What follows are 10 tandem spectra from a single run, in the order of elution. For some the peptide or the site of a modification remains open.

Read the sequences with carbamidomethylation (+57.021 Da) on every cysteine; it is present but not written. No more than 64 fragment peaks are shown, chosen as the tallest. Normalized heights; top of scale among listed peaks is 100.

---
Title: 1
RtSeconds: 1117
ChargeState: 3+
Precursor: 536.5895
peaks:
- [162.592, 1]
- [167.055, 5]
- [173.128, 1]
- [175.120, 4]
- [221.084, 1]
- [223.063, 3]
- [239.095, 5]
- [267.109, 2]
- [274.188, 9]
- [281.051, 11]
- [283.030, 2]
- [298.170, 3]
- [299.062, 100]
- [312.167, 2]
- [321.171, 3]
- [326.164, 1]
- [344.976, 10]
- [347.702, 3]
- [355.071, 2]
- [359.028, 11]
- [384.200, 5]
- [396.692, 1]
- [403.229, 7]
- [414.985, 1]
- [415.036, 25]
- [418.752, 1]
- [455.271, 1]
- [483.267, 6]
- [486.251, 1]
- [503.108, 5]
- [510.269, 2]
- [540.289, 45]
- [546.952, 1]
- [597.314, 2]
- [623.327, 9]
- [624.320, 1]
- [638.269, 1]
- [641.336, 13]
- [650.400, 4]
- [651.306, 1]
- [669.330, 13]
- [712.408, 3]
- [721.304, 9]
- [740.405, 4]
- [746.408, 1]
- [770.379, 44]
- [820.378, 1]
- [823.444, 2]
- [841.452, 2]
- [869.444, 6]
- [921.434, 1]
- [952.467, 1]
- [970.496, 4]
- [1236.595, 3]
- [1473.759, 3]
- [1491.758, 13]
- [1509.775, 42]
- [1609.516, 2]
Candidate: RTGS(+79.97)VGTVTEHEVR
Estimated confidence: 80%
Other possibilities: RT(+79.97)GSVGTVTEHEVR [20%]
Too few site-determining ions to place the modification firmly.
Explained peaks (first sequence): {"540.289": "y4", "770.379": "y6", "641.336": "b7-H3PO4", "669.330": "y5", "721.304": "b7-H2O", "274.188": "y2", "403.229": "y3", "869.444": "y7", "483.267": "b5-H3PO4", "384.200": "b4-H3PO4", "175.120": "y1", "740.405": "b8-H3PO4", "970.496": "y8", "321.171": "b7-H3PO4++", "1236.595": "b12-H3PO4", "841.452": "b9-H3PO4", "820.378": "b8-H2O", "638.269": "b6", "326.164": "y5-H2O++"}

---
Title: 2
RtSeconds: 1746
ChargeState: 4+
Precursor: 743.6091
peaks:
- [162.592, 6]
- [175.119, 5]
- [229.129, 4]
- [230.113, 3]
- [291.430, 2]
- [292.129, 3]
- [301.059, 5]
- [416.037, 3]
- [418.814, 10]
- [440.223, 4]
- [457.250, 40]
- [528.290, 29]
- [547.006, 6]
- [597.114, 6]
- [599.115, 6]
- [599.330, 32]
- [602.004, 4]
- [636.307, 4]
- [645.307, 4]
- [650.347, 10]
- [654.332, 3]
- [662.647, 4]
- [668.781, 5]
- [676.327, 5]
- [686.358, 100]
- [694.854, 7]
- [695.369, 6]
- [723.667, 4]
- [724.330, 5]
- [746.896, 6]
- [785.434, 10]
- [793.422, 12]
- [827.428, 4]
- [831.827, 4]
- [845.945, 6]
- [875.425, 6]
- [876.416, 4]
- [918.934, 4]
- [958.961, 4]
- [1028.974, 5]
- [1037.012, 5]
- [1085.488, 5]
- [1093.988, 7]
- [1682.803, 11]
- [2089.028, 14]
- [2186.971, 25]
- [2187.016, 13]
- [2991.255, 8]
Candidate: KYQNLPAGHRPGS(+79.97)PVSTDSNVSAAPGQR
Estimated confidence: 50%
Other possibilities: KY(+79.97)QNLPAGHRPGSPVSTDSNVSAAPGQR [25%]; KYQNLPAGHRPGSPVS(+79.97)TDSNVSAAPGQR [5%]; KYQNLPAGHRPGSPVST(+79.97)DSNVSAAPGQR [5%]
Too few site-determining ions to place the modification firmly.
Source protein: Roundabout homolog 1-like isoform X1 (LOC113114762, A0A6P6QWH6)
Explained peaks (first sequence): {"686.358": "y7", "457.250": "y4", "599.330": "y6", "528.290": "y5", "2089.028": "b20-H3PO4", "2187.016": "b20", "1682.803": "b15", "785.434": "y8", "1093.988": "b20++", "694.854": "y14++", "175.119": "y1", "1085.488": "b20-NH3++", "876.416": "b16-H2O++", "645.307": "y13++", "229.129": "y4++", "636.307": "y13-H2O++", "440.223": "y4-NH3", "662.647": "b18+++", "230.113": "SAA internal", "292.129": "YQ internal"}

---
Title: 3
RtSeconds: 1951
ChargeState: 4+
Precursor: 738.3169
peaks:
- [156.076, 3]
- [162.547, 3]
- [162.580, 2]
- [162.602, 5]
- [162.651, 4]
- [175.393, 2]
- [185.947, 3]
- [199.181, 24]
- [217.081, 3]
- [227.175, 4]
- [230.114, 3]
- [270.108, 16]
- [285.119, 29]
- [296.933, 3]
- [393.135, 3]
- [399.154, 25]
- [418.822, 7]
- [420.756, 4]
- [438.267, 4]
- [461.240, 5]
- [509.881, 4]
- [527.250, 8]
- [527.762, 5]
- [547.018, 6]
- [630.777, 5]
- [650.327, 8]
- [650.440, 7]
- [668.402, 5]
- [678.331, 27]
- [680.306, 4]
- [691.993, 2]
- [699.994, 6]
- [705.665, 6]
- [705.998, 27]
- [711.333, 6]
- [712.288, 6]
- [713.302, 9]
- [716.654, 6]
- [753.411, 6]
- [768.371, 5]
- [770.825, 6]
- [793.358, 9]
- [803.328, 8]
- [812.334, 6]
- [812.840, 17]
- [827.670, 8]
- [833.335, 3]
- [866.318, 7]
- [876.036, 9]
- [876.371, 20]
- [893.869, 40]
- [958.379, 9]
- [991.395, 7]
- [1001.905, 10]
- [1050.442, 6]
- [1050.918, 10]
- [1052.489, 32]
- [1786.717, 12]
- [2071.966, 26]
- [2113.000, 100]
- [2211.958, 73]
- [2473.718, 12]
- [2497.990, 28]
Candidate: LLKPGDEPSEYT(+79.97)DEEDMKDHQKHE
Estimated confidence: 98%
Other possibilities: nothing close
Intensity explained: 38%
Explained peaks: {"893.869": "y14-H3PO4++", "1052.489": "y8", "285.119": "y2", "2497.990": "y21-H3PO4", "678.331": "y5", "399.154": "PGDE internal", "199.181": "a2", "270.108": "PGD internal", "1786.717": "y14-H3PO4", "1001.905": "y16-H3PO4++", "793.358": "y6", "713.302": "y11++", "770.825": "y12++", "753.411": "b7", "1050.442": "y17-H3PO4++", "812.334": "y13-H3PO4++", "227.175": "b2"}

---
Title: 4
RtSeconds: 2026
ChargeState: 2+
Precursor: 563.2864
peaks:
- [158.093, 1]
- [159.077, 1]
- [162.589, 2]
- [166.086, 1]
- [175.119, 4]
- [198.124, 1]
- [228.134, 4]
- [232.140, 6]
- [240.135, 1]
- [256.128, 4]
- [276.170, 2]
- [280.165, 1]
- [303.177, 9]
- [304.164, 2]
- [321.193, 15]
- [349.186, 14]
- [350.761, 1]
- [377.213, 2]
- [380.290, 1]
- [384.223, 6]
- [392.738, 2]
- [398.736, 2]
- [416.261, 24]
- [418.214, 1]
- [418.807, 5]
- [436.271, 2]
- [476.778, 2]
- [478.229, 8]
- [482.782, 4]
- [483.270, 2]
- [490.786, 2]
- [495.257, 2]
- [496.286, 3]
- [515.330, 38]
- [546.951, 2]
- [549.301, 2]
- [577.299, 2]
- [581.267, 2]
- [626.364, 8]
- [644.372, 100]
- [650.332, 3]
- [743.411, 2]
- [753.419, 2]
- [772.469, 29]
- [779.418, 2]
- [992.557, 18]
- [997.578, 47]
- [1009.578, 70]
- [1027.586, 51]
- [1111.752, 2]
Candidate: S(+79.97)SVKEVLAGR
Estimated confidence: 50%
Other possibilities: SS(+79.97)VKEVLAGR [50%]
Too few site-determining ions to place the modification firmly.
Explained peaks (first sequence): {"644.372": "y6", "515.330": "y5", "772.469": "y7", "416.261": "y4", "303.177": "y3", "626.364": "y6-H2O", "384.223": "b4-H3PO4", "232.140": "y2", "256.128": "b3-H3PO4", "175.119": "y1", "436.271": "y8++", "158.093": "y1-NH3"}

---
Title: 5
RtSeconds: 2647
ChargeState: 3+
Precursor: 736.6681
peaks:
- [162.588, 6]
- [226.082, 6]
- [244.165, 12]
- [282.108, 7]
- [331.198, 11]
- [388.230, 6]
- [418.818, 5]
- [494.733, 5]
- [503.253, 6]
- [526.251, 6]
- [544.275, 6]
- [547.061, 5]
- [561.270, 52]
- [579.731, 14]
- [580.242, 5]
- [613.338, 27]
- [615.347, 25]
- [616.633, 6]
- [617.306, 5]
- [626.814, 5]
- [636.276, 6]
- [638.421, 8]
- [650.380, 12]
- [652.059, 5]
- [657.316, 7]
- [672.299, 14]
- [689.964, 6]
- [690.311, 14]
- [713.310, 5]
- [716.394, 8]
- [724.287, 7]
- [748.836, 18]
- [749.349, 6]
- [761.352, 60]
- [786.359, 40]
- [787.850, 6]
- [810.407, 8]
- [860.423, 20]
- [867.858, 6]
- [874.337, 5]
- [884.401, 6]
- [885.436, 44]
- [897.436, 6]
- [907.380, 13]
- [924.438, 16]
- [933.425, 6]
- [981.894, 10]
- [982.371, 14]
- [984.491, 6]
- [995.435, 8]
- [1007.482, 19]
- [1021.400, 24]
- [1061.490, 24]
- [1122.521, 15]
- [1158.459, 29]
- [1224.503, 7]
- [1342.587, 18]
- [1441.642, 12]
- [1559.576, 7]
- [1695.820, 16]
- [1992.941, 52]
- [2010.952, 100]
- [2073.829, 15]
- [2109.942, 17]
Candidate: KQDGVEEVVNDSGAS(+79.97)PNASPK
Estimated confidence: 85%
Other possibilities: nothing close
Intensity explained: 19% | Source protein: Beta-adducin-like (LOC113048732, A0A6P6K2D1)
Explained peaks: {"885.436": "b8", "786.359": "b7", "613.338": "y6", "244.165": "y2", "331.198": "y3", "995.435": "y10", "810.407": "y9-H3PO4", "657.316": "b6", "1224.503": "y12", "984.491": "b9", "897.436": "y10-H3PO4", "749.349": "b15-H3PO4++"}

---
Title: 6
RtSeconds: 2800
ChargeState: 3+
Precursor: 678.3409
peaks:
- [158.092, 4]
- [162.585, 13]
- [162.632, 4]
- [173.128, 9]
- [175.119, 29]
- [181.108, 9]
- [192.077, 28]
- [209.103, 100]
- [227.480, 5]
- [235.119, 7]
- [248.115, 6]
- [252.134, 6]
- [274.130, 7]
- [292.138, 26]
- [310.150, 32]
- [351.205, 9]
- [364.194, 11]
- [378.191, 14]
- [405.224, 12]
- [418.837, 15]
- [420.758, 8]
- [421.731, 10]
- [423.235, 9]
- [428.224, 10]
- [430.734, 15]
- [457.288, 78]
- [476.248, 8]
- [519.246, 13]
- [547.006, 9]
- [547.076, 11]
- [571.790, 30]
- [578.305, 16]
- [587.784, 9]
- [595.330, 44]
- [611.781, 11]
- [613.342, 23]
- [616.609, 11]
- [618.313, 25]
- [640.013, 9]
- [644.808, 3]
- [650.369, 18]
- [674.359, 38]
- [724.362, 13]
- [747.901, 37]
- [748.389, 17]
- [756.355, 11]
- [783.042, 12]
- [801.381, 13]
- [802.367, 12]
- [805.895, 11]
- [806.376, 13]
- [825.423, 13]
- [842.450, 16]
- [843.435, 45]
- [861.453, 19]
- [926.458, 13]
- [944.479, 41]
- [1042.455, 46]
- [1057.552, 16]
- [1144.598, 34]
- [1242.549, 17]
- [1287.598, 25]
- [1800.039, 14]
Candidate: AHTLPATVSLTTESS(+79.97)PGKR
Estimated confidence: 80%
Other possibilities: AHTLPATVSLTTES(+79.97)SPGKR [15%]
Too few site-determining ions to place the modification firmly.
Explained peaks (first sequence): {"209.103": "b2", "457.288": "y4", "1042.455": "y9", "843.435": "y8-H3PO4", "944.479": "y9-H3PO4", "674.359": "b7-H2O", "1144.598": "y11-H3PO4", "310.150": "b3", "175.119": "y1", "292.138": "b3-H2O", "613.342": "y6-H3PO4", "430.734": "b9-H2O++", "405.224": "b4-H2O", "805.895": "y15++", "423.235": "b4", "181.108": "a2", "158.092": "y1-NH3"}

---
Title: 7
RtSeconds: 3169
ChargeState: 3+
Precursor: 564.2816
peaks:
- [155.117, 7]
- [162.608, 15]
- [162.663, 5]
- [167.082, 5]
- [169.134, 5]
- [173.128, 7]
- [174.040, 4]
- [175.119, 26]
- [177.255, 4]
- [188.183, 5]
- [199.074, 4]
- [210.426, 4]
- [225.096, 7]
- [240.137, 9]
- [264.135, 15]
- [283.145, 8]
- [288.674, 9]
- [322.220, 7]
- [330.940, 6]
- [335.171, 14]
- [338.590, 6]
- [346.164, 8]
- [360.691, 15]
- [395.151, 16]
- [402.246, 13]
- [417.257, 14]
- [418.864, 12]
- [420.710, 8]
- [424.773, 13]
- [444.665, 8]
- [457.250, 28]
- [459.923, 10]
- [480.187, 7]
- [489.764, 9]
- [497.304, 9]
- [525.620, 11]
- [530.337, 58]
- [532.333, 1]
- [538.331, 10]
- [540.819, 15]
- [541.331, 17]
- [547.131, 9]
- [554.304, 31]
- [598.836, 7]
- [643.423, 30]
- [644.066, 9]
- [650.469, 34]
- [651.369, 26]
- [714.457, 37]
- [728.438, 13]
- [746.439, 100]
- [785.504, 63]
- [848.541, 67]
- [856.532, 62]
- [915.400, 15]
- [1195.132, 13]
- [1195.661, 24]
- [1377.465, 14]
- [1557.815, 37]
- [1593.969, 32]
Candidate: QSS(+79.97)LDSHAAALLNRK
Estimated confidence: 70%
Other possibilities: QS(+79.97)SLDSHAAALLNRK [25%]
Too few site-determining ions to place the modification firmly.
Source protein: Phosphoinositide phospholipase C (LOC113107833, A0A6P6Q2B5)
Explained peaks (first sequence): {"785.504": "y7", "856.532": "y8", "530.337": "y4", "714.457": "y6", "643.423": "y5", "1195.661": "y11", "540.819": "y10++", "417.257": "y3", "497.304": "y9++", "444.665": "b8-H2O++", "480.187": "b9-H2O++", "322.220": "y5++", "199.074": "b2-NH3"}

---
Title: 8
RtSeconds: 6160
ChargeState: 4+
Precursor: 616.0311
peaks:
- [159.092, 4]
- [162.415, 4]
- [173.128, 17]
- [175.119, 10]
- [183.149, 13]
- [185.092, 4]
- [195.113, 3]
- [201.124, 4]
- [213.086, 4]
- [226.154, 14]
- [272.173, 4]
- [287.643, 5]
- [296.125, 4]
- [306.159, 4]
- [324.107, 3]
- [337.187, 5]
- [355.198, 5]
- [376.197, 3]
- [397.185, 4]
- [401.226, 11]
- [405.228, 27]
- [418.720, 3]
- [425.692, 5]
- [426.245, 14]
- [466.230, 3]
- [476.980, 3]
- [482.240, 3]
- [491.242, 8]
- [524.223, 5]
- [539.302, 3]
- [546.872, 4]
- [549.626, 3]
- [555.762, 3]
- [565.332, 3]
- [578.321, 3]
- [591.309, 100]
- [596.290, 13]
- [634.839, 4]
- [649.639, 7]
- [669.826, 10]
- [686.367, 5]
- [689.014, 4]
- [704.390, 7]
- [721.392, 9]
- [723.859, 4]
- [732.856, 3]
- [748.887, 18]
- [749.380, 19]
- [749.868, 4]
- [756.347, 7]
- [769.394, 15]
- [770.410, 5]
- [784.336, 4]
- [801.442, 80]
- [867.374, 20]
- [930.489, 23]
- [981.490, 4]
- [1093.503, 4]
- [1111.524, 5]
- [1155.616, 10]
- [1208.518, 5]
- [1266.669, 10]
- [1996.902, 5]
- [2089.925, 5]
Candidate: TVRS(+79.97)PYT(+79.97)PDEPKEPIWVMR
Estimated confidence: 95%
Other possibilities: nothing close
Intensity explained: 67%
Explained peaks: {"591.309": "y4", "801.442": "y6", "405.228": "y3", "930.489": "y7", "867.374": "b7-H3PO4", "748.887": "y12++", "173.128": "a2", "226.154": "PK internal", "426.245": "b4-H3PO4", "401.226": "y6++", "1266.669": "y10-H2O", "175.119": "y1", "704.390": "y5", "756.347": "a6", "686.367": "b6-H3PO4", "355.198": "EPK internal", "337.187": "EPK-H2O internal", "287.643": "y4-NH3++", "524.223": "b4", "213.086": "PD internal", "159.092": "Imm-W", "784.336": "b6", "306.159": "y2", "201.124": "b2", "185.092": "PD-CO internal", "578.321": "y9++", "565.332": "PKEPI internal", "324.107": "RS(+79.97) internal"}

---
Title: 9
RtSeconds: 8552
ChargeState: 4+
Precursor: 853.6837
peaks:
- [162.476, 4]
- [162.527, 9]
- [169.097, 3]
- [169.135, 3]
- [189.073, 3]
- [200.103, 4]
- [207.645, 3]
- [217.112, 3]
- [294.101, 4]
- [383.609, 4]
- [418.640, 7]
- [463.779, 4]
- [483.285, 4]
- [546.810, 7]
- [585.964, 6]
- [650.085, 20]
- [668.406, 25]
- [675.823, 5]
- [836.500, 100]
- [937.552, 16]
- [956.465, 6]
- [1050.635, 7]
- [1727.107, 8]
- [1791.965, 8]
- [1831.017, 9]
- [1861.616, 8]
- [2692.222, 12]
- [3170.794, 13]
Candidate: AQAVLQAVSAVQEGGS(+79.97)PSSAAGESVLTPAPSPVLR
Estimated confidence: 30%
Other possibilities: AQAVLQAVS(+79.97)AVQEGGSPSSAAGESVLTPAPSPVLR [10%]; AQAVLQAVSAVQEGGSPSSAAGES(+79.97)VLTPAPSPVLR [5%]; AQAVLQAVSAVQEGGSPS(+79.97)SAAGESVLTPAPSPVLR [5%]
Too few site-determining ions to place the modification firmly.
Explained peaks (first sequence): {"836.500": "y8", "668.406": "y6", "937.552": "y9", "1050.635": "y10", "483.285": "b5", "200.103": "b2", "169.097": "PA internal"}

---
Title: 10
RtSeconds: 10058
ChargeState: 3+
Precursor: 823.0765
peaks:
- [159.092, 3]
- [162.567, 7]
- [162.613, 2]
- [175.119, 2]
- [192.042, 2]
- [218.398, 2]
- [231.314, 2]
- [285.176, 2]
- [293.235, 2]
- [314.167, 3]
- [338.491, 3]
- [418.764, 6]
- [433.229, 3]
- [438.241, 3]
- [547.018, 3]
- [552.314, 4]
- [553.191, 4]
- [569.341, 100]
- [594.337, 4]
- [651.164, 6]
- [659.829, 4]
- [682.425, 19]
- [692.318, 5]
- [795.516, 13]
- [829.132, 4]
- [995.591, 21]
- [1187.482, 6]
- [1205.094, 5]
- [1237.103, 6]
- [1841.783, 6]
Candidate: SRS(+79.97)PALSS(+79.97)LQWVAEILPPSIR
Estimated confidence: 40%
Other possibilities: SRS(+79.97)PALS(+79.97)SLQWVAEILPPSIR [35%]; S(+79.97)RSPALS(+79.97)SLQWVAEILPPSIR [5%]; S(+79.97)RSPALSS(+79.97)LQWVAEILPPSIR [5%]
Too few site-determining ions to place the modification firmly.
Explained peaks (first sequence): {"569.341": "y5", "995.591": "y9", "682.425": "y6", "795.516": "y7", "1187.482": "b10", "692.318": "b6", "552.314": "y5-NH3", "594.337": "b6-H3PO4", "159.092": "Imm-W", "285.176": "y5++", "175.119": "y1"}

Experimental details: The material is from Carassius carassius. The study asks how protein phosphorylation in the brain and liver of the anoxia-tolerant crucian carp changes during anoxia and reoxygenation. Fish were kept 5 days in normoxia, 5 days in anoxia, or 5 days in anoxia followed by 1 day of reoxygenation, and phosphopeptides were quantified label-free. This deposit holds only brain runs. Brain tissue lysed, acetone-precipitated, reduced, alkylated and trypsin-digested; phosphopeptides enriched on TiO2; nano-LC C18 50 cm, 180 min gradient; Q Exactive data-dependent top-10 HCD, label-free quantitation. Experimental condition: material: brain; extract: phosphopeptides (TiO2 enrichment). Proteolytic enzyme: trypsin. Spectra were acquired on Q Exactive.